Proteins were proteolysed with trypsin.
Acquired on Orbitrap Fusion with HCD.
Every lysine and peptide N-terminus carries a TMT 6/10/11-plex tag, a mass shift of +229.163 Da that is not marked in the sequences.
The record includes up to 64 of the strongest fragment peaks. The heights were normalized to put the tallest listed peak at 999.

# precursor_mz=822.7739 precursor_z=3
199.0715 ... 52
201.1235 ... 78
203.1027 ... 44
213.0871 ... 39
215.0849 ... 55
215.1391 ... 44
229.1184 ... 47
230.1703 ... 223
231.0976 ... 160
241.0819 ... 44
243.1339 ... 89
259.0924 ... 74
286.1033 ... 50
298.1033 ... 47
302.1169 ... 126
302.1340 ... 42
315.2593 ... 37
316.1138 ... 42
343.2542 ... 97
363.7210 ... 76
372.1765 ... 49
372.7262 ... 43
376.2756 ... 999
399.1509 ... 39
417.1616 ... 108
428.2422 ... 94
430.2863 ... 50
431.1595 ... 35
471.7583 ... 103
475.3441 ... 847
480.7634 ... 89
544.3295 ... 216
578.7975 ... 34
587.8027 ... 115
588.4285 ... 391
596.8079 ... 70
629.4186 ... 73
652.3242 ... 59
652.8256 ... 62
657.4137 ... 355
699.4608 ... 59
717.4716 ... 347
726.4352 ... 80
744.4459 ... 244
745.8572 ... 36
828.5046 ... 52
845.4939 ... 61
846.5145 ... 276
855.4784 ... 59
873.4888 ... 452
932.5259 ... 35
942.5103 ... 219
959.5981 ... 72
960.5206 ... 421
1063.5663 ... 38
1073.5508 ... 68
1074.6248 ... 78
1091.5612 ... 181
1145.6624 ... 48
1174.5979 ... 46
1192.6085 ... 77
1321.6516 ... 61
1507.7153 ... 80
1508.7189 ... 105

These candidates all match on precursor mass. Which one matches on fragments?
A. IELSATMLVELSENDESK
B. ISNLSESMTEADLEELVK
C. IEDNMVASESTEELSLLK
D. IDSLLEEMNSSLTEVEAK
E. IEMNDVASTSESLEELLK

Select B (ISNLSESMTEADLEELVK). Matching the b and y ions to the spectrum gives 2 for A, 19 for B, 2 for C, 2 for D and 2 for E.

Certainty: 0.99
Identified fragments:
- 201.1235: int(LS)
- 203.1027: int(TE-CO)
- 213.0871: int(TE-H2O)
- 215.1391: int(LE-CO)
- 229.1184: int(DL)
- 230.1703: whole tag
- 231.0976: int(TE)
- 241.0819: int(EE-H2O)
- 243.1339: int(LE)
- 259.0924: int(EE)
- 298.1033: int(EAD-H2O)
- 302.1340: int(TEA)
- 315.2593: a1
- 316.1138: int(EAD)
- 343.2542: b1
- 372.1765: int(LEE)
- 376.2756: y1
- 417.1616: int(TEAD)
- 430.2863: b2
- 475.3441: y2
- 544.3295: b3
- 588.4285: y3
- 629.4186: a4
- 657.4137: b4
- 699.4608: y4-H2O
- 717.4716: y4
- 726.4352: b5-H2O
- 744.4459: b5
- 828.5046: y5-H2O
- 845.4939: a6
- 846.5145: y5
- 855.4784: b6-H2O
- 873.4888: b6
- 932.5259: a7
- 942.5103: b7-H2O
- 959.5981: y6
- 960.5206: b7
- 1063.5663: a8
- 1073.5508: b8-H2O
- 1074.6248: y7
- 1091.5612: b8
- 1145.6624: y8
- 1174.5979: b9-H2O
- 1192.6085: b9
- 1321.6516: b10
- 1507.7153: b12
- 1508.7189: b12 isotope